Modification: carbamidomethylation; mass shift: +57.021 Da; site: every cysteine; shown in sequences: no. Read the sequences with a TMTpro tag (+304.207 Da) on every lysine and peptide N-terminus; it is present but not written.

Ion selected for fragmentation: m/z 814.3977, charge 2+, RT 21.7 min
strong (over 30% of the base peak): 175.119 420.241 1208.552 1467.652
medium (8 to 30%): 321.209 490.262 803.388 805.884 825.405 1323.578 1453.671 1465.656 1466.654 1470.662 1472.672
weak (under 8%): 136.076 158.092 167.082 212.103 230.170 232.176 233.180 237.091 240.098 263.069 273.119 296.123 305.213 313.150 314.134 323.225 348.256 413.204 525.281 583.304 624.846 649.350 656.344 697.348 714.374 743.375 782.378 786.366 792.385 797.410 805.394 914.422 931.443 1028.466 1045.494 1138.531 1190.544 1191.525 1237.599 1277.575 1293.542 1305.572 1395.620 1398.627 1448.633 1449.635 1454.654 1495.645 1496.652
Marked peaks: Imm-Y 136.08, y1-NH3 158.09, y1 175.12, y2-NH3 273.12, int. PSE-H2O 296.12, whole tag 305.21, int. QPS 313.15, int. PSE 314.13, int. PSEV 413.20, b1 420.24, y4 490.26, b2 583.30, b3 697.35, y7-NH3 786.37, a4 797.41, y7 803.39, precursor-H2O^2 805.39, precursor-NH3^2 805.88, b4 825.41, y8-NH3 914.42, y8 931.44, y9-NH3 1028.47, y9 1045.49, b7 1138.53, y10-H2O 1190.54, y10-NH3 1191.53, y10 1208.55, b8 1237.60, b10 1453.67
Rank 1: N[Deamidated]YNQPSEVTDR
Certainty: high
Could also be: none in contention
Mass error: -0.1 ppm
Intensity explained: 60%
Backbone bonds with an ion: 7 of 10
Source protein: CaM kinase-like vesicle-associated protein (Camkv, Q3UHL1)
Position in protein: 13-23
Taxon: Mus musculus
Observed mass: 1626.781 Da
Order not shown by the fragments: P5-E7, T9-D10

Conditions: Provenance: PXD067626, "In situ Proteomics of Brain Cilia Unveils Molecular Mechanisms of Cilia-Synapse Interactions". The sample analysed here came from Mus musculus. Proteins were subjected to digestion with trypsin. Spectra were acquired by HCD fragmentation.